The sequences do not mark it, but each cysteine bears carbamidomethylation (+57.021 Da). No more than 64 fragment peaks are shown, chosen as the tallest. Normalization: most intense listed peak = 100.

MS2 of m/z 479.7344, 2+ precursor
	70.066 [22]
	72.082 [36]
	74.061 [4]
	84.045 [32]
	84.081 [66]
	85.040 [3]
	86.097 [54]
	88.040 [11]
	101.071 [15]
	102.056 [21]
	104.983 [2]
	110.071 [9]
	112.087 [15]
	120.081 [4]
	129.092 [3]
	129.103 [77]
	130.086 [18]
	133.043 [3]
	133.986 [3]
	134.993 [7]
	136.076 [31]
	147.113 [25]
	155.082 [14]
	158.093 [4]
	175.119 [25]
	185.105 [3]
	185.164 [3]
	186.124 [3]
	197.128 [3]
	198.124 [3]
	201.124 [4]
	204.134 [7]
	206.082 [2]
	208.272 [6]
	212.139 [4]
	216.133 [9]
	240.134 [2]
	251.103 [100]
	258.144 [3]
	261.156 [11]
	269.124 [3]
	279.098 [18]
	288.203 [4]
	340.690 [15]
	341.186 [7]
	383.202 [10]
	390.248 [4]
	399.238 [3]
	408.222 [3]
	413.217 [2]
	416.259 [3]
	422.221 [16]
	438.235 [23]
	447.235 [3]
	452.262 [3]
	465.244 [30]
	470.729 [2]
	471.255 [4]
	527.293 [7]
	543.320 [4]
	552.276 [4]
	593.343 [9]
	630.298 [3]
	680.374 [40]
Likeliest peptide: DYSKGFGGK
ID confidence: firm
Molecular formula: C43H63N11O14
Calculated monoisotopic mass: 957.4556 Da
Error: -1.4 ppm
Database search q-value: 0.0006
Protein match: Src substrate cortactin (CTTN, Q14247)
Neutral mass: 957.454 Da
Order not shown by the fragments: none
What each peak is:
	70.066 [22] = n/a
	72.082 [36] = n/a
	74.061 [4] = n/a
	84.045 [32] = n/a
	84.081 [66] = Imm-K-NH3
	85.040 [3] = n/a
	86.097 [54] = n/a
	88.040 [11] = a1
	101.071 [15] = n/a
	102.056 [21] = n/a
	104.983 [2] = n/a
	110.071 [9] = n/a
	112.087 [15] = n/a
	120.081 [4] = Imm-F
	129.092 [3] = n/a
	129.103 [77] = y1-H2O
	130.086 [18] = y1-NH3
	133.043 [3] = n/a
	133.986 [3] = n/a
	134.993 [7] = n/a
	136.076 [31] = Imm-Y
	147.113 [25] = y1
	155.082 [14] = n/a
	158.093 [4] = n/a
	175.119 [25] = n/a
	185.105 [3] = n/a
	185.164 [3] = n/a
	186.124 [3] = y2-H2O
	197.128 [3] = n/a
	198.124 [3] = n/a
	201.124 [4] = n/a
	204.134 [7] = y2
	206.082 [2] = n/a
	208.272 [6] = n/a
	212.139 [4] = n/a
	216.133 [9] = n/a
	240.134 [2] = n/a
	251.103 [100] = a2
	258.144 [3] = n/a
	261.156 [11] = y3
	269.124 [3] = n/a
	279.098 [18] = b2
	288.203 [4] = n/a
	340.690 [15] = y7²⁺
	341.186 [7] = n/a
	383.202 [10] = n/a
	390.248 [4] = n/a
	399.238 [3] = n/a
	408.222 [3] = y4
	413.217 [2] = y8-H2O²⁺
	416.259 [3] = n/a
	422.221 [16] = y8²⁺
	438.235 [23] = n/a
	447.235 [3] = n/a
	452.262 [3] = n/a
	465.244 [30] = y5
	470.729 [2] = parent-H2O²⁺
	471.255 [4] = n/a
	527.293 [7] = n/a
	543.320 [4] = n/a
	552.276 [4] = n/a
	593.343 [9] = y6
	630.298 [3] = n/a
	680.374 [40] = y7

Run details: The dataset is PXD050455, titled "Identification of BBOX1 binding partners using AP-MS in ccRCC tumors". The material is from Homo sapiens. Recorded for this sample: material: cell-derived xenograft tumor; extract: HA-agarose immunoprecipitate, tryptic digest. Digestion of the proteins employed trypsin. Instrument: Q Exactive HF, HCD.